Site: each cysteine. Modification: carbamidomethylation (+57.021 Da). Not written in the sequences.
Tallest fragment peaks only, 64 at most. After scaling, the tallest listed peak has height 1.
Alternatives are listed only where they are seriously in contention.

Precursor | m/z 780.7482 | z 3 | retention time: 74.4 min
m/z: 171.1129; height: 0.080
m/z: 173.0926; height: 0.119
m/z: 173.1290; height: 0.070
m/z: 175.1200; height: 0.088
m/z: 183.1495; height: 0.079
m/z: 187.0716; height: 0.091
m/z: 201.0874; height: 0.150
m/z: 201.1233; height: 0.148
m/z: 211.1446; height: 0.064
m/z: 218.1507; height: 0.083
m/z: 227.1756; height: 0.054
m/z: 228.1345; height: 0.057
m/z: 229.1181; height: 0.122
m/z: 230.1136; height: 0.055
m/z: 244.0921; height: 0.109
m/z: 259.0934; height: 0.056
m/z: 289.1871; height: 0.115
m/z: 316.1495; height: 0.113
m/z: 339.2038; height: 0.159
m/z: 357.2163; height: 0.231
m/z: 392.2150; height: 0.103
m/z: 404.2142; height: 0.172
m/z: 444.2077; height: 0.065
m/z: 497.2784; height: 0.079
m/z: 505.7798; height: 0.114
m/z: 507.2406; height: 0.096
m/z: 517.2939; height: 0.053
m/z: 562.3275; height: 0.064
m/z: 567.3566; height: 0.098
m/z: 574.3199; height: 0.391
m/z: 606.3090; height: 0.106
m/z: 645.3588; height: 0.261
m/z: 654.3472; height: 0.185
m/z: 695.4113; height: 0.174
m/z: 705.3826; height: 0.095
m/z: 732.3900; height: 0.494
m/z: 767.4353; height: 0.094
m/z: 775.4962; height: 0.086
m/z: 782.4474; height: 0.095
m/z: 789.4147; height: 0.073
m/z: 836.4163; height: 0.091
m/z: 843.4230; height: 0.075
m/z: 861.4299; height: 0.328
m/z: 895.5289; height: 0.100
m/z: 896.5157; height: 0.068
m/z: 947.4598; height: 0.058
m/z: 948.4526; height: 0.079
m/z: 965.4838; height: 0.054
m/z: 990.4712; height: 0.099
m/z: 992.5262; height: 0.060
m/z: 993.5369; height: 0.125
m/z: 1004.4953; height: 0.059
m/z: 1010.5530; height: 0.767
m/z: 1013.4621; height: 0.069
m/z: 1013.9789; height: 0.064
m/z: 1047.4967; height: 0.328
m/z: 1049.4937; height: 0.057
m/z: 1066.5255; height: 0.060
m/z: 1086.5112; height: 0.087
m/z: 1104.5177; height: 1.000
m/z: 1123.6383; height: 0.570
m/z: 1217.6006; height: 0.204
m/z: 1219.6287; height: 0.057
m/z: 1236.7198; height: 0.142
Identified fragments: y(2) +AK (218.1507); y(3) +A (289.1871); y(4) +D (404.2142); y(5) +L (517.2939); y(6) +G (574.3199); y(7) +A (645.3588); y(8) +S (732.3900); y(9) +E (861.4299); y(10) +E (990.4712); y(11) +G (1047.4967); y(12) +G (1104.5177); y(13) +I (1217.6006); y(20)^2+ (992.5262); b(3) +KDL (357.2163); b(5) +PL (567.3566); b(6) +Q (695.4113); b(7) +S (782.4474); b(8) +I (895.5289); b(9) +D (1010.5530); b(9)^2+ (505.7798); b(10) +I (1123.6383); b(10)^2+ (562.3275); b(11) +I (1236.7198); y(2)-NH3 (201.1233); y(9)-H2O (843.4230); y(12)-H2O (1086.5112); b(3)-H2O (339.2038); b(9)-NH3 (993.5369); internal-IG (171.1129); internal-LP-CO (183.1495); internal-GE (187.0716); internal-LP (211.1446); internal-II (227.1756); internal-IGG (228.1345); internal-DL (229.1181); internal-GGE (244.0921); internal-EE (259.0934); internal-SID (316.1495); internal-QSID (444.2077); internal-PLQSID (654.3472)
Peptide matches: {"KDLPLQSIDIIGGEESAGLDAAK": "near certain, 99%"}
Monoisotopic mass: 2339.2220 Da
Intensity explained: 80%
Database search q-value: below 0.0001
Protein match: Leucyl aminopeptidase (Esi_0355_0015, D7FZ52)
Residues: 182-204
Observed mass: 2339.223 Da
Stretches of unproven order: K1-L3, P4-L5, A22-K23
Likely interfering peptide: EALMTTVHAM[Oxidation]TATQMVVDGTSK (3+, m/z 780.04): b(2) (201.0874); y(4) (392.2150); y(5) (507.2406); y(6) (606.3090); y(7) (705.3826); y(8) (836.4163)

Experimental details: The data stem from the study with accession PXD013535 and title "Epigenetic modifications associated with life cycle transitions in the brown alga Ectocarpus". Organism: Ectocarpus siliculosus. Proteolysis: trypsin. Instrument = Q Exactive HF-X; fragmentation = HCD.